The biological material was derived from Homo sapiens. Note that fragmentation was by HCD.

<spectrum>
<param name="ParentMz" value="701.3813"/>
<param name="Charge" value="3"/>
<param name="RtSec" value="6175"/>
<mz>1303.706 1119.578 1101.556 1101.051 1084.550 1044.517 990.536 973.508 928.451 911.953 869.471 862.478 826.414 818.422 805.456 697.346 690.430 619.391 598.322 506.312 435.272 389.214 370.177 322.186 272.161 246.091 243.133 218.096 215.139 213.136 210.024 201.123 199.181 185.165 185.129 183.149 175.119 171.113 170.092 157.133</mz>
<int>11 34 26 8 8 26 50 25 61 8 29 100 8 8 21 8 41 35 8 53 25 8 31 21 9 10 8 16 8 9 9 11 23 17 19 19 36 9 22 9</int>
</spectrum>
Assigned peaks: 175.12 y1; 322.19 y2; 435.27 y3; 506.31 y4; 619.39 y5; 690.43 y6; 805.46 y7; 862.48 y8; 990.54 y9; 1119.58 y10; 1303.71 y12; 272.16 b3; 869.47 b9; 973.51 y9-17; 157.13 internal AL-28; 185.13 internal AL; 215.14 internal LE-28; 243.13 internal LE
Putative peptide: SALANIDLALEQGDALALFR as its M+1 isotope
Confidence in the match: 0.90
PTMs: none | Chemical formula: C93H153N25O30 | Share of listed intensity explained: 60% | From protein: Ras GTPase-activating-like protein IQGAP1 (IQGAP1, P46940) | Location: 307-326 | Order taken from the database: S1-L3, A4-L8